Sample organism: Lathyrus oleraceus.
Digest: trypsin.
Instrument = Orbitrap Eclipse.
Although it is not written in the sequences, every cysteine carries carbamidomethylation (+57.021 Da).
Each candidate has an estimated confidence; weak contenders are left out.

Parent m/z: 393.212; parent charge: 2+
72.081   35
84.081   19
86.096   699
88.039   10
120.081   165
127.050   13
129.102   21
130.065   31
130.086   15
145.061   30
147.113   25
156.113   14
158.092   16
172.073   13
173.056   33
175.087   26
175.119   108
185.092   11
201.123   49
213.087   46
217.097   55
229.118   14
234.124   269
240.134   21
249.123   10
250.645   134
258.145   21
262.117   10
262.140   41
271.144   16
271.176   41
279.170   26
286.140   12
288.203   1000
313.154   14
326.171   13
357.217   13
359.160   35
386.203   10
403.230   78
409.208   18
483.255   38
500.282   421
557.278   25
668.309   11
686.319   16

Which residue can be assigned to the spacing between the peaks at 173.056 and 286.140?
Observed difference: 113.084. Matching residue: leucine or isoleucine (L/I). Residue mass: 113.084.

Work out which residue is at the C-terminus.
R, arginine.

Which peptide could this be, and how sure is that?
1) DGIPDIR: very strong, 99%

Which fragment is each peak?
86.096 is L/I immonium, 88.039 is a1+, 145.061 is a2+, 158.092 is y1-NH3+, 173.056 is b2+, 175.119 is y1+, 185.092 is internal PD-CO, 201.123 is internal DI-CO, 213.087 is internal PD, 229.118 is internal DI, 250.645 is y4++, 258.145 is a3+, 271.176 is y2-NH3+, 286.140 is b3+, 288.203 is y2+, 326.171 is internal IPD, 386.203 is y3-NH3+, 403.230 is y3+, 483.255 is y4-NH3+, 500.282 is y4+

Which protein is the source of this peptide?
Rhodanese domain-containing protein (KIW84_052980, A0A9D4WRC5, Pisum sativum), residues 367 to 373; the same sequence is also encoded elsewhere (other genes: 1).